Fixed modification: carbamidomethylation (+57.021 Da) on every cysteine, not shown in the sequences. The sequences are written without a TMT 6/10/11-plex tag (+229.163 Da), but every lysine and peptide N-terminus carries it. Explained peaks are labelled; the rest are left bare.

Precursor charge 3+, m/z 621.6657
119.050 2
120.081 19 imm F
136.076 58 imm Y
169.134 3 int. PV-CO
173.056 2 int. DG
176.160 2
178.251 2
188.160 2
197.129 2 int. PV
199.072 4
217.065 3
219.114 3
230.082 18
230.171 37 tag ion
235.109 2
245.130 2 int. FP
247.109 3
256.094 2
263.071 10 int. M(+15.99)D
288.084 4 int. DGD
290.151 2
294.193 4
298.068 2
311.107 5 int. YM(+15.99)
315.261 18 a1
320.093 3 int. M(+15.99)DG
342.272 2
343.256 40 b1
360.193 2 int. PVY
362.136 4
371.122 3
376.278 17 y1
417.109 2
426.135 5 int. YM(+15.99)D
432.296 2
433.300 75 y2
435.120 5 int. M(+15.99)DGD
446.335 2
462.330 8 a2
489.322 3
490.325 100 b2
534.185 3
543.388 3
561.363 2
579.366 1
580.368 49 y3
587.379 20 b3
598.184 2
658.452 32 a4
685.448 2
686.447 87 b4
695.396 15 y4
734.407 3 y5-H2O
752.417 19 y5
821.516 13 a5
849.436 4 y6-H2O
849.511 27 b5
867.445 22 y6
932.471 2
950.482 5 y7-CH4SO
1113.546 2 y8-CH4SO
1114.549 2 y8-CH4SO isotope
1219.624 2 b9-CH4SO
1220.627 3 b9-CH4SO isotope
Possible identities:
1. IFPVYM(+15.99)DGDFGK: 99%
Mods: oxidation on M6
Chemical formula: C82[13C]8H133N15[15N]2O23S
Monoisotopic mass: 1861.9690 Da
Mass error: +3.4 ppm
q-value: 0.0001
Species: Desulfitobacterium hafniense
Precursor neutral mass: 1861.975 Da

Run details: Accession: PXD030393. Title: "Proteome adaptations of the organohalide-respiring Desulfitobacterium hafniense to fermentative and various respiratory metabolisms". The biological source of the sample is Desulfitobacterium hafniense DCB-2. Sample conditions: strain: DCB-2; material: cells; extract: OFF-Gel peptide fraction; fraction: 01. The digestion used trypsin. Instrument and fragmentation method: Orbitrap Fusion Lumos, HCD.